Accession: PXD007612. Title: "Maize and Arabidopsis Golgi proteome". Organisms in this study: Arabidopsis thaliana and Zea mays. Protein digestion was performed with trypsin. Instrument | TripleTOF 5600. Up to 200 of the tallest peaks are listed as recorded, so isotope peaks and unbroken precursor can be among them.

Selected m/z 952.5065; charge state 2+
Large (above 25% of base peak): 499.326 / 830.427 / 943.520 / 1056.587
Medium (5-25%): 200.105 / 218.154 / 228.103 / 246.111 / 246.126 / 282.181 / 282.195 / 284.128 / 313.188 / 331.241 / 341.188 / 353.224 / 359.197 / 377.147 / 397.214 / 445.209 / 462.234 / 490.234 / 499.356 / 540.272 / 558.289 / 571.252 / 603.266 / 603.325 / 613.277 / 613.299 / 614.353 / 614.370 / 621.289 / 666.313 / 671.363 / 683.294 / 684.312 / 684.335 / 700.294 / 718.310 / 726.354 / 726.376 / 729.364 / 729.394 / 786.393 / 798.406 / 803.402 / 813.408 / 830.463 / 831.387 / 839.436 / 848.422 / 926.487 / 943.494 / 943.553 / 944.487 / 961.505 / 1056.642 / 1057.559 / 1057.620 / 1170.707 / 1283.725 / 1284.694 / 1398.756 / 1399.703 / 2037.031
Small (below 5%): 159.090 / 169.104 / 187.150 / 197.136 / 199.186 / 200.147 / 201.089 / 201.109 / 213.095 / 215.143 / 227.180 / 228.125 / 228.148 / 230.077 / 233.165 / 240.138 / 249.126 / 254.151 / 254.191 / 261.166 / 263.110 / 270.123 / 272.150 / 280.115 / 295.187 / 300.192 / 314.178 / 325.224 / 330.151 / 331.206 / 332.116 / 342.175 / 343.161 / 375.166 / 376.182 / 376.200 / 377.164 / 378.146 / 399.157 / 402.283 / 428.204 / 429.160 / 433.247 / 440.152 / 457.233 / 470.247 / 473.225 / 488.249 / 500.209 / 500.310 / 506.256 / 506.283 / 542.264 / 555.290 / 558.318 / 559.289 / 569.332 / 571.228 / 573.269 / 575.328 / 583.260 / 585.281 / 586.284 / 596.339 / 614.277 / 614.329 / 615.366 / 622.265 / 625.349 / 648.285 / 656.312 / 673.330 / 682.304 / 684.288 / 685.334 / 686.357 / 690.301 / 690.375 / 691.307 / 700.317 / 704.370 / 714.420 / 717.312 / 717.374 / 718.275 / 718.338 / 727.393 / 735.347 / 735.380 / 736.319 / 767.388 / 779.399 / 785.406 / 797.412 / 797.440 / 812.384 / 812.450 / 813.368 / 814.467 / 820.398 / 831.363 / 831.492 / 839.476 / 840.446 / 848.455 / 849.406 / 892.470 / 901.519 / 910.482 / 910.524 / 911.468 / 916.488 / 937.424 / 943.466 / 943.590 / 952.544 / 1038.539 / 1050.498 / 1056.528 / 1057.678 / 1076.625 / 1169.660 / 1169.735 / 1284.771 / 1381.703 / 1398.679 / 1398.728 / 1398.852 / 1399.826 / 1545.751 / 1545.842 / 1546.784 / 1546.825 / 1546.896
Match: SGTLFDNIIITDDPALAK (firm)
Modified residues: none
Chemical formula: C85H138N20O29
Precursor error: +2.4 ppm
Explained intensity: 48%
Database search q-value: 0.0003
Observed mass: 1902.998 Da
Residues the ladder does not order: S1-T3, A17-K18
Fragment matches: 499.33 is y5, 1056.59 is y10, 830.43 is y8, 943.52 is y9, 943.49 is prec-H2O++, 228.10 is b3-H2O, 246.11 is b3, 718.31 is b7-NH3, 341.19 is b4-H2O, 614.35 is y6, 848.42 is b8, 331.24 is y3, 1398.76 is y13, 621.29 is b6, 282.18 is PAL internal, 353.22 is PALA internal, 1057.56 is b10-NH3, 359.20 is b4, 729.36 is y7, 377.15 is FDN internal, 218.15 is y2, 490.23 is LFDN internal, 1283.73 is y12, 397.21 is DPAL internal, 813.41 is y8-NH3, 961.51 is b9, 603.27 is b6-H2O, 831.39 is b8-NH3, 926.49 is y9-NH3, 284.13 is DPA internal, 233.17 is LF-CO internal, 343.16 is DNI internal, 230.08 is DN internal, 332.12 is TDD internal, 399.16 is DDPA internal, 215.14 is TL internal, 1546.83 is y14 13C, 402.28 is y4, 488.25 is b5-H2O, 1169.66 is y11, 1545.84 is y14, 261.17 is LF internal, 429.16 is TDDP internal, 596.34 is y6-H2O, 227.18 is II internal, 506.26 is b5, 717.31 is b7-H2O, 615.37 is y6 13C, 1381.70 is y13-NH3, 735.35 is b7, 378.15 is FDN internal 13C